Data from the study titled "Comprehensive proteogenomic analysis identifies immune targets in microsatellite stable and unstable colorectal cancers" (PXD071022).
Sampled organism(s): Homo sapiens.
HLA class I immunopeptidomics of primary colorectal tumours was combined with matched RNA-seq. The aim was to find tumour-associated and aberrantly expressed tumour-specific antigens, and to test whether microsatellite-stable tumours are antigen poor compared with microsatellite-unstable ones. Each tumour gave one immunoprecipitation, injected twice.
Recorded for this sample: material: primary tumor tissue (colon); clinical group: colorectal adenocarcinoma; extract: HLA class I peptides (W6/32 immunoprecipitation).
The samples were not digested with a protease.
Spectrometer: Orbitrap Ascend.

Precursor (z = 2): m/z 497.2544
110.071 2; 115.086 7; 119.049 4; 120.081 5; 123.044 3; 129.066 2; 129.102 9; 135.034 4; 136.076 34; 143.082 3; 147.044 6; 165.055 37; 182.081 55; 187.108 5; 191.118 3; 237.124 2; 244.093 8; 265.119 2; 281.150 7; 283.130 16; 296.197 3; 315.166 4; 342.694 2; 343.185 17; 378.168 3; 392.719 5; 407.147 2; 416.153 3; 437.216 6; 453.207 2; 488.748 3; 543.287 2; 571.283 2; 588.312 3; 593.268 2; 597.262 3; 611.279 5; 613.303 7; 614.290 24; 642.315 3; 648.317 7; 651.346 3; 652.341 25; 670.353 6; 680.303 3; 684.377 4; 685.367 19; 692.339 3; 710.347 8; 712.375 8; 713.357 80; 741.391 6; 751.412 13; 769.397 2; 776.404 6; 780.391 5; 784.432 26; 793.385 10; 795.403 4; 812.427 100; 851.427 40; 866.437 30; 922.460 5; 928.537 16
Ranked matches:
* AAAERDVVY: high, 99%
PTMs: none
Error: +1.5 ppm
Intensity explained: 56%
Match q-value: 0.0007
Neutral mass: 992.494 Da
Assignments: 182.081 = y1 | 281.150 = y2 | 651.346 = y5 | 780.391 = y6 | 851.427 = y7 | 922.460 = y8 | 143.082 = b2 | 614.290 = b6 | 713.357 = b7 | 812.427 = b8 | 597.262 = b6-NH3 | 795.403 = b8-NH3 | 115.086 = a2 | 685.367 = a7 | 784.432 = a8 | 136.076 = imm(Y)
Further peaks fit a co-eluting peptide: GADVNRVTY, 2+, precursor 497.75. Ions: 129.066 = b2 | 244.093 = b3 | 283.130 = y2 | 613.303 = b6 | 652.341 = y5 | 712.375 = b7 | 751.412 = y6 | 866.437 = y7